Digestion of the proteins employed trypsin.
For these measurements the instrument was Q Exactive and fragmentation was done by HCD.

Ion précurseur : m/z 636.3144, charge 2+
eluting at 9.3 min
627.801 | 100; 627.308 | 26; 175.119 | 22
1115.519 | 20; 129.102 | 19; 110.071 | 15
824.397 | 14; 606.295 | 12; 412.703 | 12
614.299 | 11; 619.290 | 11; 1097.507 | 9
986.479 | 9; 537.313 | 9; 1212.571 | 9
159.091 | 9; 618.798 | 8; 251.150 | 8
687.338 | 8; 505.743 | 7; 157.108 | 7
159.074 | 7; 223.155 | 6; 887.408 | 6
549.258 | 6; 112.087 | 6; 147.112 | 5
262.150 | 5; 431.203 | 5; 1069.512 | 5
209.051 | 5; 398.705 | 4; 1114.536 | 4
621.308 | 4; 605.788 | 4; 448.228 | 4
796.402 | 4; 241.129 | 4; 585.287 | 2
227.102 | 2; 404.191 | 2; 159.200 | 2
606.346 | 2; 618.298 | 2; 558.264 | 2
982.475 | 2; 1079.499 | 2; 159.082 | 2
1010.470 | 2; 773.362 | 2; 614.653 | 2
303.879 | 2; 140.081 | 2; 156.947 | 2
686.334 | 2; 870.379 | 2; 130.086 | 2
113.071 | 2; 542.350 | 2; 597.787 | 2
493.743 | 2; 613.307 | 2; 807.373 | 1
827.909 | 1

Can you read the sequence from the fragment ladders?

With m/z 636.3144 and charge 2+, the precursor has a neutral mass of 1270.614 Da.

For the y series, read from the C-terminus and start from water plus a proton (19.018):
y1 175.119: +156.101 = R
y2 262.150: +87.031 = S
y3 448.228: +186.078 = W
y4 585.287: +137.059 = H
y5 686.334: +101.047 = T
y6 773.362: +87.028 = S
y7 887.408: +114.046 = N
y8 986.479: +99.071 = V
y9 1115.519: +129.040 = E
Beyond the last y ion, up to the whole peptide (MH+): 156.10 = R

We read the b series from the N-terminus, starting from a proton (1.007):
b 687.338: +686.331 = an unresolved gap
b 824.397: +137.059 = H
b 1010.470: +186.073 = W
b 1097.507: +87.037 = S
MH+ - H2O - last b ion: 156.10 = R

Sequence matched: REVNSTHWSR (theoretical mass 1270.617 Da).

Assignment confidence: near certain, 99%
Assigned peaks: 110.07 imm H; 112.09 imm R-NH3; 157.11 y(1)-H2O; 159.09 imm W; 175.12 y(1); 262.15 y(2); 404.19 b(7)-NH3++; 412.70 b(7)++; 431.20 y(3)-NH3; 448.23 y(3); 493.74 y(8)++; 505.74 b(8)++; 549.26 b(9)++; 558.26 y(9)++; 585.29 y(4); 627.31 p-H2O++; 627.80 p-NH3++; 686.33 y(5); 687.34 b(6); 773.36 y(6); 796.40 a(7); 807.37 b(7)-NH3; 824.40 b(7); 870.38 y(7)-NH3; 887.41 y(7); 982.48 a(8); 986.48 y(8); 1010.47 b(8); 1069.51 a(9); 1079.50 b(9)-H2O; 1097.51 b(9); 1115.52 y(9)